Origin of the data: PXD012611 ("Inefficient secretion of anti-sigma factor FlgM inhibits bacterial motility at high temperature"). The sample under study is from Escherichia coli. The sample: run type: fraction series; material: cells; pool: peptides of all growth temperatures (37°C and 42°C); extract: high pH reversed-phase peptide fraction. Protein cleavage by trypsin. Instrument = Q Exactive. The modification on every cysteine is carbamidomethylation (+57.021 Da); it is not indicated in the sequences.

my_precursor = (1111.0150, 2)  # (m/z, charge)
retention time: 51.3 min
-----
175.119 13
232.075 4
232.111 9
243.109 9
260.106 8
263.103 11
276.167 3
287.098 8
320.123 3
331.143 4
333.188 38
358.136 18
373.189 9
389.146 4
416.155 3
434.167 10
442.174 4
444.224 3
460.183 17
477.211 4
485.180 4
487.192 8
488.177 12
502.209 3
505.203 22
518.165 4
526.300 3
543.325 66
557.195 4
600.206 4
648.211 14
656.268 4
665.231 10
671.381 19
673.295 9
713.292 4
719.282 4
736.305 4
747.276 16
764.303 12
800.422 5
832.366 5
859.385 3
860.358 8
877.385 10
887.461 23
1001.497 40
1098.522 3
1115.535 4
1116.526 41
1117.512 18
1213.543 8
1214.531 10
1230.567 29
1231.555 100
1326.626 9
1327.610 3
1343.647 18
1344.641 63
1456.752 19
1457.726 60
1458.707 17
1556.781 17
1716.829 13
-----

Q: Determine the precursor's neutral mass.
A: By the relation M = (m/z − 1.00728) × 2, M is 2220.015 Da.

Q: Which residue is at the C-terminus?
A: R, that is, arginine.

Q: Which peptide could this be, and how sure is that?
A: FDGNACVLLN(+0.98)N(+0.98)NSEQPIGTR
Estimated probability: 0.98

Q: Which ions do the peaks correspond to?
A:
* 175.119 = y1
* 232.075 = AC internal
* 232.111 = CV-28 internal
* 243.109 = GNA internal
* 260.106 = CV internal
* 263.103 = b2
* 276.167 = y2
* 287.098 = DGN internal
* 320.123 = b3
* 331.143 = ACV internal
* 333.188 = y3
* 358.136 = DGNA internal
* 373.189 = CVL internal
* 416.155 = b4-18
* 434.167 = b4
* 444.224 = ACVL internal
* 477.211 = a5
* 487.192 = b5-18
* 488.177 = b5-17
* 505.203 = b5
* 526.300 = y5-17
* 543.325 = y5
* 648.211 = b6-17
* 665.231 = b6
* 671.381 = y6
* 736.305 = a7
* 747.276 = b7-17
* 764.303 = b7
* 800.422 = y7
* 859.385 = b8-18
* 860.358 = b8-17
* 877.385 = b8
* 887.461 = y8
* 1001.497 = y9
* 1098.522 = y10-18
* 1116.526 = y10
* 1213.543 = y11-18
* 1214.531 = y11-17
* 1231.555 = y11
* 1326.626 = y12-18
* 1327.610 = y12-17
* 1344.641 = y12
* 1457.726 = y13
* 1556.781 = y14
* 1716.829 = y15